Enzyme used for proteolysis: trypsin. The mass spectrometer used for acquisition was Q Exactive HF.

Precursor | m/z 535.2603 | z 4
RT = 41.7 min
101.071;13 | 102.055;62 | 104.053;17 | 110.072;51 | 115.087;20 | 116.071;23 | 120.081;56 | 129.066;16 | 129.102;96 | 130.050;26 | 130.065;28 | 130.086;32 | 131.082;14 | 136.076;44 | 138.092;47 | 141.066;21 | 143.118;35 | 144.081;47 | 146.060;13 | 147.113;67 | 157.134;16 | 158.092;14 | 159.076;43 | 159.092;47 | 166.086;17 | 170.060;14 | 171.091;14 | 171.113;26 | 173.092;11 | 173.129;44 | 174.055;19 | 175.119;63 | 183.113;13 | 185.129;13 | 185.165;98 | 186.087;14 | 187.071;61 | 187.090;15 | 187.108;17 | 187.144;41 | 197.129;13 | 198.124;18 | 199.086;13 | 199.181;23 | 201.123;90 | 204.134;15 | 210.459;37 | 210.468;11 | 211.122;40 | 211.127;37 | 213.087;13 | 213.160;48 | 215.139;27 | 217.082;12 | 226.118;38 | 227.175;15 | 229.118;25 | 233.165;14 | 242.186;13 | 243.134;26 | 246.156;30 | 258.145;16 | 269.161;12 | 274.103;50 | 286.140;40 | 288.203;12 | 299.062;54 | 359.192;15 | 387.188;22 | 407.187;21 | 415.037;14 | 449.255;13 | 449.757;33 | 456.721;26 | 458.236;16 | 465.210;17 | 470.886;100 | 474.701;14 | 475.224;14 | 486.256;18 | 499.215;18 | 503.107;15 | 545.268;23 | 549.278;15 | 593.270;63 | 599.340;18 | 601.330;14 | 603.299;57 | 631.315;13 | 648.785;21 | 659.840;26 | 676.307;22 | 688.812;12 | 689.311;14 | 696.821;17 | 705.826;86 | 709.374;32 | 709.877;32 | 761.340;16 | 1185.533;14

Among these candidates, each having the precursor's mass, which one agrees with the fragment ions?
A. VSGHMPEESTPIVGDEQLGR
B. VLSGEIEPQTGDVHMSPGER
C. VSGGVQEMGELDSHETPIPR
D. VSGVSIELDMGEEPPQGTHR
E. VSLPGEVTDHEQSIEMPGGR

The answer is B. The counts of b and y ions that match are 2 for A, 13 for B, 2 for C, 2 for D and 2 for E.

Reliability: very high
Ion assignments:
mz,ion
101.071,imm. Q
102.055,imm. E
104.053,imm. M
110.072,imm. H
158.092,y1-NH3
175.119,y1
185.165,a2
213.160,b2
258.145,int LSG
274.103,int SGE
387.188,int LSGE
407.187,y7++
456.721,y8++
458.236,y4
470.886,y13+++
486.256,b5
499.215,int PQTGD
545.268,y5
593.270,y11++
599.340,b6
648.785,y12-NH3++
676.307,y6
696.821,y13-H2O++
705.826,y13++
761.340,y14-H2O++
1185.533,y11